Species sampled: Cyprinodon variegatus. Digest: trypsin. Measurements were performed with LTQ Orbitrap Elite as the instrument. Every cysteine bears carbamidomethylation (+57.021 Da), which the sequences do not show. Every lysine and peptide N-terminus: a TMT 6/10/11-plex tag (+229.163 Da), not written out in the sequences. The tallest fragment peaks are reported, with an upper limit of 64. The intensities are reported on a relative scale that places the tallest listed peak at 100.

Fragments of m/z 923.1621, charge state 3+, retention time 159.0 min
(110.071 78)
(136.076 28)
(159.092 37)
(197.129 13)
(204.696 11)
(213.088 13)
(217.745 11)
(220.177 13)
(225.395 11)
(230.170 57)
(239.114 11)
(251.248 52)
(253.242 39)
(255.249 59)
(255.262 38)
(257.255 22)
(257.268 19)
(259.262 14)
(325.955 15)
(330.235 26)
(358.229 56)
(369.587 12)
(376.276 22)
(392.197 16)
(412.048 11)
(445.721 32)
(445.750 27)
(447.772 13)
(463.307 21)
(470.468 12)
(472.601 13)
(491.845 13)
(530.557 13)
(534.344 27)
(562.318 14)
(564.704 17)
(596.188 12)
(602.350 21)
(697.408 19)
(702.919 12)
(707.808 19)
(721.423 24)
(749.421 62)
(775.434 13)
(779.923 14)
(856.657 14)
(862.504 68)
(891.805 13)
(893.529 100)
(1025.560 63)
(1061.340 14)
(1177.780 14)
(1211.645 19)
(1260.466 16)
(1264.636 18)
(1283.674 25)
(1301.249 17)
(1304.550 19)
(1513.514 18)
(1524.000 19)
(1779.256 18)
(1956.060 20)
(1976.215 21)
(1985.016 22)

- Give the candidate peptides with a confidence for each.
  - QPFFLYWAPDATHAPVYASK: 99%

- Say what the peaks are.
  110.071 (immonium H), 136.076 (immonium Y), 159.092 (immonium W), 197.129 (internal-PV), 213.088 (internal-PD), 230.170 (cleaved tag), 239.114 (internal-TH), 330.235 (a1), 358.229 (b1), 376.276 (y1), 392.197 (internal-PFF), 463.307 (y2), 534.344 (y3), 602.350 (b3), 697.408 (y4), 721.423 (a4), 749.421 (b4), 862.504 (b5), 893.529 (y6), 1025.560 (b6), 1211.645 (b7)